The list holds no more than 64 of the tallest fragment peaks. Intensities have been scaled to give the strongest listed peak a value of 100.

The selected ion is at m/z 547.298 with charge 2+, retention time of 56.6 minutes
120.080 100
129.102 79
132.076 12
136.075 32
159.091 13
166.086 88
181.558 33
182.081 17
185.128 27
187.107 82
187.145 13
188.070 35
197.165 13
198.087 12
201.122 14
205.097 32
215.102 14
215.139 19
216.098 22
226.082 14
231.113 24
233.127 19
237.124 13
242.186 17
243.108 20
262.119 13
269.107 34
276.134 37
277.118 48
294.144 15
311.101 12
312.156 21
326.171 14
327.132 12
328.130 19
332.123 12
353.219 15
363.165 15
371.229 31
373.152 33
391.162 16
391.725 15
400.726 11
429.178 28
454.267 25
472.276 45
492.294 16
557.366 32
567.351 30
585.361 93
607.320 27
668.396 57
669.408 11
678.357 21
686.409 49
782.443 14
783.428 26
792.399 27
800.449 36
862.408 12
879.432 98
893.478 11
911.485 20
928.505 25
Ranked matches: {"KLETLTNQF": "99%"}
Modified residues: none | Elemental formula: C49H80N12O16 | Calculated mass: 1092.5815 Da | Cleavages seen: 7 of 8 | Protein match: ELKS/Rab6-interacting/CAST family member 1 (ERC1, Q8IUD2) | Protein positions: 488-496 | Observed mass: 1092.581 Da | Specificity: one end was not made by the enzyme
Assignments:
120.080 → imm. F
166.086 → y1
187.145 → int TL-CO
198.087 → int TN-H2O
215.139 → int TL
216.098 → int TN
242.186 → b2
243.108 → int NQ
276.134 → y2-H2O
277.118 → y2-NH3
294.144 → y2
353.219 → b3-H2O
371.229 → b3
391.162 → y3-NH3
391.725 → b7-H2O^2
400.726 → b7^2
454.267 → b4-H2O
472.276 → b4
557.366 → a5
567.351 → b5-H2O
585.361 → b5
668.396 → b6-H2O
686.409 → b6
782.443 → b7-H2O
783.428 → b7-NH3
800.449 → b7
911.485 → b8-NH3
928.505 → b8

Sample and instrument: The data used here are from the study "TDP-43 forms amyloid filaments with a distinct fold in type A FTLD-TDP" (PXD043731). Taxonomy: Homo sapiens. Proteins were digested with chymotrypsin. Spectra from Orbitrap Eclipse, fragmentation method HCD.